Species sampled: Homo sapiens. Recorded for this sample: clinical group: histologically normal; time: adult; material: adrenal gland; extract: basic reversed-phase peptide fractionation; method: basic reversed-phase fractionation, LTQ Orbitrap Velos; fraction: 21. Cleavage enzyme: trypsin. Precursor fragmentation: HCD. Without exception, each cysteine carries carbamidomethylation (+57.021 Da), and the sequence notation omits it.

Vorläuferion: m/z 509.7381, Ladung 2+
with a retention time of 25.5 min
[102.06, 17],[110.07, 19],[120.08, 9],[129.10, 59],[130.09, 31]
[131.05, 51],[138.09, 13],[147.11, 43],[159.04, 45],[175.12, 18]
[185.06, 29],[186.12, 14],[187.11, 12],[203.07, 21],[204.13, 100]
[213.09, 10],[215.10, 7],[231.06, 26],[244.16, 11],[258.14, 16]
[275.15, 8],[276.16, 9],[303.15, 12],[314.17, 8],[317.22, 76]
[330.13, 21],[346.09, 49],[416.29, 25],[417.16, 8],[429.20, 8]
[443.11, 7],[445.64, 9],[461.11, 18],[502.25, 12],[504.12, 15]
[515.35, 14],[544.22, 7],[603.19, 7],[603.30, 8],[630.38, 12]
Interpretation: (+43.01)-DDDDVVIGK
Chance of being right: 99%
Other possibilities: nothing close
Modified residues: carbamylation on the N-terminus
Monoisotopic mass: 1017.4615 Da
Precursor error: +0.2 ppm
Matched intensity: 73%
Cleavages seen: 7 of 8
Source protein: Actin-related protein 2/3 complex subunit 2 (ARPC2, O15144)
Protein positions: 171-179
Taxon: Homo sapiens
Neutral mass: 1017.462 Da
Ions assigned: y1 147.11, y2 204.13, y3 317.22, y4 416.29, y5 515.35, y6 630.38, b1 159.04, b4 504.12, b5 603.19, y1-H2O 129.10, y1-NH3 130.09, y2-H2O 186.12, y2-NH3 187.11, a1 131.05, int DD-CO 203.07, int DV 215.10, int DD 231.06, int DVV 314.17, int DDV 330.13, int DDD 346.09, int DDVV 429.20